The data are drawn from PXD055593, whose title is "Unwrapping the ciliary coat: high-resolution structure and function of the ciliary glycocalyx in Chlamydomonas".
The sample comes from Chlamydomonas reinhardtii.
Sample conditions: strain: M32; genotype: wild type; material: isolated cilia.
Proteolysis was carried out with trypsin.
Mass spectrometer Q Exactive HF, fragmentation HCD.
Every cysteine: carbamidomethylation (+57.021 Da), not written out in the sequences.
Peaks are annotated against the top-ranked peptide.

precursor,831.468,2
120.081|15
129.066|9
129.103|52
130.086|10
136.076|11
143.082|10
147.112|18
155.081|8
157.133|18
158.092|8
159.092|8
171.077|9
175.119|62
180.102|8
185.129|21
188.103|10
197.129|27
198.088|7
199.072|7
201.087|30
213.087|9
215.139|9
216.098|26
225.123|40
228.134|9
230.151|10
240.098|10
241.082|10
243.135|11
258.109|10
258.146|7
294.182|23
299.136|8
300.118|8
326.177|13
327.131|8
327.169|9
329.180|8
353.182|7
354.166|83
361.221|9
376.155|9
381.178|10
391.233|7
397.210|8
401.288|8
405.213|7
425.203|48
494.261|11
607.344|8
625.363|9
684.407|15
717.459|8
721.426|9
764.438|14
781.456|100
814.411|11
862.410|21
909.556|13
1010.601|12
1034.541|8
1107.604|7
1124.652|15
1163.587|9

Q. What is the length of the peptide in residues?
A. 15 residues.

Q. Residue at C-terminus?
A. Arginine, written R.

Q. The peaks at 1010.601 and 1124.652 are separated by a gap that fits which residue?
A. The spacing of 114.051 matches asparagine (N), whose residue mass is 114.043.

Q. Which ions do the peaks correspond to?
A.
175.119	y_1 +R
401.288	y_3 +LL
684.407	y_6 +PGE
781.456	y_7 +P
391.233	y_7++
909.556	y_8 +K
1010.601	y_9 +T
1124.652	y_10 +N
225.123	b_2 +(-17.03)-QL
354.166	b_3 +E
425.203	b_4 +A
158.092	y_1-NH3
764.438	y_7-NH3
1107.604	y_10-NH3
197.129	a_2
326.177	a_3
397.210	a_4
155.081	int. PG
157.133	int. AL-CO
185.129	int. AL
188.103	int. NT-CO
198.088	int. NT-H2O
201.087	int. EA
215.139	int. LE-CO
216.098	int. NT
228.134	int. LN
230.151	int. TK
243.135	int. LE
329.180	int. LNT
381.178	int. PPGE
494.261	int. PPGEL
607.344	int. PPGELL

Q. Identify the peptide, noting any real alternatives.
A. (-17.03)-QLEALNTKPPGELLR (prob. 99%)

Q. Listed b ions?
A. b2, b3 and b4.

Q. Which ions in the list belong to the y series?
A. y1, y3, y6, y7, y8, y9 and y10.

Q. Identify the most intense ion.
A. m/z 781.456 is due to y_7, that is, the last 7 residues (PPGELLR), charge 1+.

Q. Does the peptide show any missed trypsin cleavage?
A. No missed cleavages.